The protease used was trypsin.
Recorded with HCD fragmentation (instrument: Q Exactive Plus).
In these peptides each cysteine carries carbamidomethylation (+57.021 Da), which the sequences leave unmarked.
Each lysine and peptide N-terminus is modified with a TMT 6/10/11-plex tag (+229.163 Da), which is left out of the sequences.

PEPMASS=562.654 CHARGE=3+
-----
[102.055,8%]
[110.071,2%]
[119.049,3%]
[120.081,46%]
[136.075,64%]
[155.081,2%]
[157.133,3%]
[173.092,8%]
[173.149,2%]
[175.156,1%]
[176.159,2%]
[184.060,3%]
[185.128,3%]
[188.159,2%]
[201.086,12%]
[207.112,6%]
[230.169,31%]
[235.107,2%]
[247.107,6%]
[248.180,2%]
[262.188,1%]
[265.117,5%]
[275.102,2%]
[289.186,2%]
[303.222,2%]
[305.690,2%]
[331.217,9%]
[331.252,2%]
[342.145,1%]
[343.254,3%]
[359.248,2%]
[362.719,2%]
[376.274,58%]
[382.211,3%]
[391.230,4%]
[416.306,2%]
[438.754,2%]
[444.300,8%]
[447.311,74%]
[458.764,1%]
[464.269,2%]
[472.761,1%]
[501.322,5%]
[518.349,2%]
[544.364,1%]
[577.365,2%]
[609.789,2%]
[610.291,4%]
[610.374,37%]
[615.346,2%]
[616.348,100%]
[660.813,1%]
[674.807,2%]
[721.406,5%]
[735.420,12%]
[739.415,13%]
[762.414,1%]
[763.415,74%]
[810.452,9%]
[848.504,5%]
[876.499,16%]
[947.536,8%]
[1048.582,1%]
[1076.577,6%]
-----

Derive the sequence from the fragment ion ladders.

The neutral mass is 1684.940 Da for the 3+ precursor at m/z 562.654.

y-ion ladder, read starting at the C-terminus, from H2O plus a proton (19.018):
y1 376.274: +357.256 = K(+229.16)
y2 447.311: +71.037 = A
y3 610.374: +163.063 = Y
y4 739.415: +129.041 = E
y5 810.452: +71.037 = A
Mass difference, last y ion to MH+: 875.50 = unidentified residues

Starting from a proton (1.007), the b series reads from the N-terminus:
b1 331.217: +330.210 = T with the terminal +229.16
b2 444.300: +113.083 = L/I
b3 501.322: +57.022 = G
b4 616.348: +115.026 = D
b5 763.415: +147.067 = F
b6 876.499: +113.084 = L/I
b7 947.536: +71.037 = A
b8 1076.577: +129.041 = E
What remains between the final b ion and the whole peptide (MH+, less water)? 591.36 = unidentified residues

Assigned peptide TLGDFLAEYAK, theoretical mass 1684.944 Da. The steps do not tell L from I, so the letters chosen there are not shown by the ladders.

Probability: 99%
Peak labels: 376.27 y1 | 447.31 y2 | 610.37 y3 | 305.69 y3^2 | 739.42 y4 | 810.45 y5 | 331.22 b1 | 444.30 b2 | 501.32 b3 | 616.35 b4 | 763.42 b5 | 876.50 b6 | 947.54 b7 | 1076.58 b8 | 359.25 y1-17 | 721.41 y4-18 | 303.22 a1 | 416.31 a2 | 735.42 a5 | 848.50 a6 | 1048.58 a8 | 157.13 internal LA-28 | 173.09 internal AE-28 | 185.13 internal LA | 201.09 internal AE | 207.11 internal YA-28 | 235.11 internal YA | 102.06 immonium E | 120.08 immonium F | 136.08 immonium Y | 230.17 intact tag